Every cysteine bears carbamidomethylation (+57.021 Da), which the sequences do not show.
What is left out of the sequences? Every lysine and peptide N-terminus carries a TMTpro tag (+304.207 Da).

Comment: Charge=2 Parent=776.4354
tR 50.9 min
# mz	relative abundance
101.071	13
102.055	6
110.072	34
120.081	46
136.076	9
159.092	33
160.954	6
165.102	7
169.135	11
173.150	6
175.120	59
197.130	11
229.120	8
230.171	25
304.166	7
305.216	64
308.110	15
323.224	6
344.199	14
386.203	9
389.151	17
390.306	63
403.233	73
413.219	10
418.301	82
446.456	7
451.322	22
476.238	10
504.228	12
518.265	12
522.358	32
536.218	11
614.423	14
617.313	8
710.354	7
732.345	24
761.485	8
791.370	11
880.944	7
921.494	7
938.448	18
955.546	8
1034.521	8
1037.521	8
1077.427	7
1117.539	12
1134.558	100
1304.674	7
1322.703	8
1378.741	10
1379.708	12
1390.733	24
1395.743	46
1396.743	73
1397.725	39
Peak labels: 175.12 -> y1 +R; 304.17 -> y2 +E; 403.23 -> y3 +V; 518.27 -> y4 +D; 791.37 -> y6 +CI; 938.45 -> y7 +F; 1037.52 -> y8 +V; 1134.56 -> y9 +P; 418.30 -> b1 +I; 614.42 -> b3 +PV; 761.49 -> b4 +F; 386.20 -> y3-NH3; 1117.54 -> y9-NH3; 390.31 -> a1; 169.14 -> internal PV-CO; 197.13 -> internal PV; 229.12 -> internal ID; 308.11 -> internal FC; 344.20 -> internal PVF; 389.15 -> internal CID; 504.23 -> internal PVFC; 536.22 -> internal FCID; 617.31 -> internal PVFCI; 732.35 -> internal PVFCID; 102.06 -> immonium E; 120.08 -> immonium F; 305.22 -> tag ion
Likeliest peptide: IPVFCIDVER
Match confidence: 99%
Mods: only the fixed ones | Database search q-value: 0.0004 | Protein: Sorting nexin-14 (Snx14, Q8BHY8) | Protein positions: 607-616 | Species: Mus musculus

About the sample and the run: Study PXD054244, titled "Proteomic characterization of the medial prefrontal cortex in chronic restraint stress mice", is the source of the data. The origin of the sample is Mus musculus. Conditions of this sample: material: medial prefrontal cortex. The protein sample was treated with trypsin for digestion. What were the spectra measured on? Orbitrap Fusion Lumos.